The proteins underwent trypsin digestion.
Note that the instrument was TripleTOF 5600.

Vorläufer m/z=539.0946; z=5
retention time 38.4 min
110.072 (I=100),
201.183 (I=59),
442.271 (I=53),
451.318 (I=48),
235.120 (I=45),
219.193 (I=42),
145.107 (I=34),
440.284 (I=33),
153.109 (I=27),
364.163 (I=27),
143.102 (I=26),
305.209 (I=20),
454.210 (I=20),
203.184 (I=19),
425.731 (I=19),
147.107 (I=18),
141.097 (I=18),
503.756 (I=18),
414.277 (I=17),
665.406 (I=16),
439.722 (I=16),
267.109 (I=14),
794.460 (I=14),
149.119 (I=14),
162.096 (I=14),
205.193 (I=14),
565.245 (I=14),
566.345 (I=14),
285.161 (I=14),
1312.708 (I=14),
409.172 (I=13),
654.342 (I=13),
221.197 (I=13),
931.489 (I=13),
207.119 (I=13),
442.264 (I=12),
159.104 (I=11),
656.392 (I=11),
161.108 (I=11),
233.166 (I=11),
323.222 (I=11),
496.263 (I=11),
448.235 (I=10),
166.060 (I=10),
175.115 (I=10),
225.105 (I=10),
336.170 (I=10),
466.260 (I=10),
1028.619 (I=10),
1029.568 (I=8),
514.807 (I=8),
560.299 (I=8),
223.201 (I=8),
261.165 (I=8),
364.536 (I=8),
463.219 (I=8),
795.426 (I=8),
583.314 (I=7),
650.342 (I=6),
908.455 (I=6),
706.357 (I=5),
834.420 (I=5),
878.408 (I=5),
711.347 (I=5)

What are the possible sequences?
{"(+304.21)-HPDSHQLFIGNLPHEVDK(+304.21)": "high"}

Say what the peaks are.
- 451.318: y1
- 566.345: y2
- 665.406: y3
- 794.460: y4
- 466.260: y5 2+
- 1312.708: y9
- 442.271: b1
- 654.342: b3
- 439.722: b5 2+
- 503.756: b6 2+
- 336.170: b6 3+
- 560.299: b7 2+
- 261.165: b2-H2O 2+
- 414.277: a1
- 364.163: int(PHE)
- 110.072: Imm-H
- 305.209: cleaved tag

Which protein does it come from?
Ras GTPase-activating protein-binding protein 1 (G3BP1, Q13283), residues 336 to 353.

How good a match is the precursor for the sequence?
Calculated m/z 539.0951 implies an error of -0.9 ppm.